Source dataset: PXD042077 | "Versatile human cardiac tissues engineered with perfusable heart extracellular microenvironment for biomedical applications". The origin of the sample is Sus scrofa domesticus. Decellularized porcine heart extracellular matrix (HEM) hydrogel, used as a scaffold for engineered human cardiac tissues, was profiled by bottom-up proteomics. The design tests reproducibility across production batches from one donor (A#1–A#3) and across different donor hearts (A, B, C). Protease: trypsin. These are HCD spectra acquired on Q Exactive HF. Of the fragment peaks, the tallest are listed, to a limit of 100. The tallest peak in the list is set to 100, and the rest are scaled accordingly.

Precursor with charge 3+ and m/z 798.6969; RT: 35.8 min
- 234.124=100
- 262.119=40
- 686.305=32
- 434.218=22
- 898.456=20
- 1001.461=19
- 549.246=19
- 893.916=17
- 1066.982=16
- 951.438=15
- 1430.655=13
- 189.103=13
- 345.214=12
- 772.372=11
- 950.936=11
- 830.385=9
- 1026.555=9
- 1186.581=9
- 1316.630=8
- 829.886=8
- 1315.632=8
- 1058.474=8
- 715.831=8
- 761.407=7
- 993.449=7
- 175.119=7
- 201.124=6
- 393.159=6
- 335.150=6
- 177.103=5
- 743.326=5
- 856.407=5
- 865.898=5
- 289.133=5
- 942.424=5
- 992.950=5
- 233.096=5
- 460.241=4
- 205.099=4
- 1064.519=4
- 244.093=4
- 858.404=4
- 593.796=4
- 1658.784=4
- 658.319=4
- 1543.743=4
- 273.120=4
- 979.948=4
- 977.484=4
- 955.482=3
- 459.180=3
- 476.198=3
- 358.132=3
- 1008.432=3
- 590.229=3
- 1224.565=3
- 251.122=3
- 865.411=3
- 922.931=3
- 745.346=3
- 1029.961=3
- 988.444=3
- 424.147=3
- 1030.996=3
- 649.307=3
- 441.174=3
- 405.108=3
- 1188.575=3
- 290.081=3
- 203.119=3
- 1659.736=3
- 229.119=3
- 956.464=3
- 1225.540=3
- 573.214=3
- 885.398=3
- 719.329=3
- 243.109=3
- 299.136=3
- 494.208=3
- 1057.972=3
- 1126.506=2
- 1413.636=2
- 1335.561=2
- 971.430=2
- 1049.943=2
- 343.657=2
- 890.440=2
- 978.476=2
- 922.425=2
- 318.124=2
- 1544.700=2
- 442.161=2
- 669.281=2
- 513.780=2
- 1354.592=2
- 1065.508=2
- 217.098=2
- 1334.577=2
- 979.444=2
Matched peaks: 175.119 y1, 335.150 y2, 434.218 y3, 549.246 y4, 686.305 y5, 343.657 y5^2, 898.456 y7, 1026.555 y8, 513.780 y8^2, 1186.581 y9, 593.796 y9^2, 1315.632 y10, 658.319 y10^2, 1430.655 y11, 715.831 y11^2, 1543.743 y12, 772.372 y12^2, 829.886 y13^2, 865.411 y14^2, 893.916 y15^2, 950.936 y16^2, 1001.461 y17^2, 1066.982 y18^2, 262.119 b2, 393.159 b3, 494.208 b4, 318.124 y2-NH3, 669.281 y5-NH3, 649.307 y10-H2O^2, 1413.636 y11-NH3, 856.407 y14-H2O^2, 885.398 y15-NH3^2, 942.424 y16-NH3^2, 992.950 y17-NH3^2, 1057.972 y18-H2O^2, 1058.474 y18-NH3^2, 476.198 b4-H2O, 234.124 a2, 201.124 internal DI-CO, 205.099 internal MT-CO, 229.119 internal DI, 233.096 internal MT, 243.109 internal NGA, 244.093 internal GAD, 273.120 internal TNG, 289.133 internal C[Carbamidomethyl]K, 290.081 internal EC[Carbamidomethyl], 405.108 internal DEC[Carbamidomethyl], 830.385 y13^2 M+1, 951.438 y16^2 M+1, 993.449 y17-NH3^2 M+1, 1316.630 y10 M+1
Proposed peptide: [Carbamidomethyl]-GFMTNGADIDEC[Carbamidomethyl]KVIHDVC[Carbamidomethyl]R
Certainty: 0.75
Not ruled out: another sequence or form (confidence 0.25)
Neutral mass: 2393.069 Da